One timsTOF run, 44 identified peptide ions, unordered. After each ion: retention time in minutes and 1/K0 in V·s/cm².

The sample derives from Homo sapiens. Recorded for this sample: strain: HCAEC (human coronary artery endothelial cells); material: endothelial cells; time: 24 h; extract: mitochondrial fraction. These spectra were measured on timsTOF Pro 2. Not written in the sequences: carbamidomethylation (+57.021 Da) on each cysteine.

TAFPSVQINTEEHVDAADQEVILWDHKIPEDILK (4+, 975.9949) RT 46.7 min; 1/K0 = 1.119
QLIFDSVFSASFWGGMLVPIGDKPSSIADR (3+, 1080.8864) RT 53.6 min; 1/K0 = 1.097
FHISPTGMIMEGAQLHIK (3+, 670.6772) RT 38.2 min; 1/K0 = 0.943
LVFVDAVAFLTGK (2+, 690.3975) RT 52.0 min; 1/K0 = 1.031
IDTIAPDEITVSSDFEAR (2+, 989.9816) RT 39.6 min; 1/K0 = 1.136
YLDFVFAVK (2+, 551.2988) RT 44.8 min; 1/K0 = 0.865
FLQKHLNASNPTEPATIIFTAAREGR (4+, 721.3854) RT 43.8 min; 1/K0 = 0.902
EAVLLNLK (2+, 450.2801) RT 27.2 min; 1/K0 = 0.784
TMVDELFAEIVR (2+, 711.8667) RT 51.6 min; 1/K0 = 0.989
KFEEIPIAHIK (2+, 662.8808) RT 21.6 min; 1/K0 = 0.971
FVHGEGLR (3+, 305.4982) RT 8.8 min; 1/K0 = 0.698
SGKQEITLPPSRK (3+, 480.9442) RT 9.6 min; 1/K0 = 0.767
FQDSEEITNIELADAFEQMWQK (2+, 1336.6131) RT 51.9 min; 1/K0 = 1.340
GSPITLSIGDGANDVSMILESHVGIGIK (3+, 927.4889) RT 51.1 min; 1/K0 = 1.124
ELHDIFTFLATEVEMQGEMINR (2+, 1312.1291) RT 53.4 min; 1/K0 = 1.355
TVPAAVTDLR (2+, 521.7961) RT 20.6 min; 1/K0 = 0.867
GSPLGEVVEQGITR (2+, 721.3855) RT 31.5 min; 1/K0 = 0.993
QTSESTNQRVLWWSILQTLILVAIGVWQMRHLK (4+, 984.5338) RT 54.6 min; 1/K0 = 1.113
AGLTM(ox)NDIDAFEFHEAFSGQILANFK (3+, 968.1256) RT 49.9 min; 1/K0 = 1.050
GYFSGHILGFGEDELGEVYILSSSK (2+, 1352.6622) RT 50.1 min; 1/K0 = 1.365
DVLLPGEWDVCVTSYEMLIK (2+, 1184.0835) RT 52.5 min; 1/K0 = 1.269
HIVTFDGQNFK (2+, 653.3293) RT 20.0 min; 1/K0 = 0.953
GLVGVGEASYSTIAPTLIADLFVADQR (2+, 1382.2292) RT 53.7 min; 1/K0 = 1.385
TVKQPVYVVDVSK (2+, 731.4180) RT 18.8 min; 1/K0 = 0.989
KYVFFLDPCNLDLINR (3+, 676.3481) RT 48.5 min; 1/K0 = 0.876
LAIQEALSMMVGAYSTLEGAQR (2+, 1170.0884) RT 53.5 min; 1/K0 = 1.270
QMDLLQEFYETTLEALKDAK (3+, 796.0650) RT 53.7 min; 1/K0 = 1.034
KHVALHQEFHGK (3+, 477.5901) RT 6.9 min; 1/K0 = 0.781
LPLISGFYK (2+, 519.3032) RT 38.8 min; 1/K0 = 0.865
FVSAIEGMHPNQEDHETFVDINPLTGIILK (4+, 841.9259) RT 49.4 min; 1/K0 = 0.943
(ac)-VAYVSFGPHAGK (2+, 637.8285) RT 29.4 min; 1/K0 = 0.934
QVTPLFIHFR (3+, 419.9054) RT 34.3 min; 1/K0 = 0.767
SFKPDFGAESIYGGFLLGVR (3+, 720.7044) RT 48.7 min; 1/K0 = 0.906
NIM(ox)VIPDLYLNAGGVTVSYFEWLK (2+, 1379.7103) RT 53.5 min; 1/K0 = 1.392
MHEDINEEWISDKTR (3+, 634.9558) RT 20.0 min; 1/K0 = 0.909
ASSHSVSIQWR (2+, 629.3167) RT 14.8 min; 1/K0 = 0.950
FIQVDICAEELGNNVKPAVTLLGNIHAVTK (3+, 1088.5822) RT 48.6 min; 1/K0 = 1.184
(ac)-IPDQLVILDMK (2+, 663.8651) RT 51.7 min; 1/K0 = 0.974
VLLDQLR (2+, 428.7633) RT 24.4 min; 1/K0 = 0.797
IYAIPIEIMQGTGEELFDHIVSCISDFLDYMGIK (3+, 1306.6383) RT 54.7 min; 1/K0 = 1.210
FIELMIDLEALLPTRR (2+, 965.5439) RT 53.0 min; 1/K0 = 1.225
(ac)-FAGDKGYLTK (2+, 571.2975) RT 21.2 min; 1/K0 = 0.916
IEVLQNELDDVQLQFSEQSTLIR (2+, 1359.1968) RT 50.1 min; 1/K0 = 1.361
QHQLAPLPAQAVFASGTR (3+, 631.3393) RT 30.9 min; 1/K0 = 0.855